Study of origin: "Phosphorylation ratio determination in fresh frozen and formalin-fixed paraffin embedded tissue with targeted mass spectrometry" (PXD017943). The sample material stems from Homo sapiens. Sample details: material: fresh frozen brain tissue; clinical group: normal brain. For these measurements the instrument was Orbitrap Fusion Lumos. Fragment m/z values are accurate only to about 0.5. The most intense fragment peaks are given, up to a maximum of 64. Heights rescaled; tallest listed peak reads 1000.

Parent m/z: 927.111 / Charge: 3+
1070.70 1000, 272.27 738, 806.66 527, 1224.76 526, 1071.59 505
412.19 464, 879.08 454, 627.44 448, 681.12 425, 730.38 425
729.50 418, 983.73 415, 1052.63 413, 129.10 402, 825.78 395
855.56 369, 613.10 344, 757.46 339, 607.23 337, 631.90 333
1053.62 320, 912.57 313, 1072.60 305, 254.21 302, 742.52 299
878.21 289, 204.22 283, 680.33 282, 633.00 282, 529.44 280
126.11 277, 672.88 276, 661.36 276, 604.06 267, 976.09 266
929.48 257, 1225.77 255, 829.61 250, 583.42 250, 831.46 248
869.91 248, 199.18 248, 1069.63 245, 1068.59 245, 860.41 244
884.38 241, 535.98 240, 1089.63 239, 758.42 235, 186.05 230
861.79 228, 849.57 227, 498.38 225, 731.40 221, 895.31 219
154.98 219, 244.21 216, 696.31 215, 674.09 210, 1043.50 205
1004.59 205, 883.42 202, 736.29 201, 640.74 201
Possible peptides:
1) RPPPGPAPAAASPGPPPPAS[Phospho]PPGAPAS[Phospho]PR	firm
Elemental formula: C118H185N35O39P2; Theoretical neutral mass: 2778.3044 Da; Bond coverage: 9 of 28; Protein match: Potassium/sodium hyperpolarization-activated cyclic nucleotide-gated channel 2 (HCN2, Q9UL51); Taxon: Homo sapiens; Residues whose order the peaks leave open: R1-P2, P3-P6, A7-A10, P13-G14, P15-S20, P21-A24, P25-S27, P28-R29
Peaks accounted for: 129.10 is a1 | 254.21 is b2 | 272.27 is y2 | 535.98 is b12^2 | 604.06 is b14-H2O^2 | 607.23 is y5 | 613.10 is b14^2 | 661.36 is y6-NH3 or b15^2 | 742.52 is a8 | 806.66 is y17-H3PO4^2 or y16^2 | 831.46 is y9-H3PO4 | 855.56 is y17^2 | 912.57 is b10 | 929.48 is y9 | 983.73 is b11 | 1052.63 is b12-H2O | 1053.62 is b12-H2O 13C | 1069.63 is y11-H3PO4 | 1070.70 is b12 | 1071.59 is b12 13C | 1089.63 is y23^2 | 1224.76 is b14 | 1225.77 is b14 13C